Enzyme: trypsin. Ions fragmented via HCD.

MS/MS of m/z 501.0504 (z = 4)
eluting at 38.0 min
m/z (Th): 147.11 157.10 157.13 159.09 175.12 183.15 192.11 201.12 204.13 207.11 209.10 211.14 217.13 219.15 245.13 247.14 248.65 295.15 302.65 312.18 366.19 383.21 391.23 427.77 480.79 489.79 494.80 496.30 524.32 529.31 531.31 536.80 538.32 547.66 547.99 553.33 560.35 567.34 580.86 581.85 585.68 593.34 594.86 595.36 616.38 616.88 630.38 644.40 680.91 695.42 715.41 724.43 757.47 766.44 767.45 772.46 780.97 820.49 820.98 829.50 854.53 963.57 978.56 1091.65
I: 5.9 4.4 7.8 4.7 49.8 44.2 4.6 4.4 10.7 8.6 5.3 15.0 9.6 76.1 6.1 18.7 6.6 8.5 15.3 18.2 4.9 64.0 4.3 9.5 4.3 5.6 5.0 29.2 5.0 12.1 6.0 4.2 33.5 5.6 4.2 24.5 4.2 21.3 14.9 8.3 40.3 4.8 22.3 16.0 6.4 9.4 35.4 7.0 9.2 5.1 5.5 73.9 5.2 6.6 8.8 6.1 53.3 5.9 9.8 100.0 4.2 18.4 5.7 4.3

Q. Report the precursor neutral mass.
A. Evaluating 4 × (m/z − 1.00728) gives 2000.172 Da.

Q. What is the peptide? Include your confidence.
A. VFPPLSQIRPVSLAIAHR (near certain, 99%)

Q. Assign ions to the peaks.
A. y1+ at 175.12, internal PL-CO at 183.15, y3++ at 192.11, internal LS at 201.12, internal AH at 209.10, internal PL at 211.14, a2+ at 219.15, b2+ at 247.14, y4++ at 248.65, y2-NH3+ at 295.15, y2+ at 312.18, y3-NH3+ at 366.19, y3+ at 383.21, y4+ at 496.30, y15+++ at 553.33, y5+ at 567.34, y16+++ at 585.68, y11++ at 616.88, y12++ at 680.91, internal PLSQIR at 695.42, y13++ at 724.43, y7+ at 767.45, y14-NH3++ at 772.46, y14++ at 780.97, y15-H2O++ at 820.49, y15-NH3++ at 820.98, y15++ at 829.50, y9+ at 963.57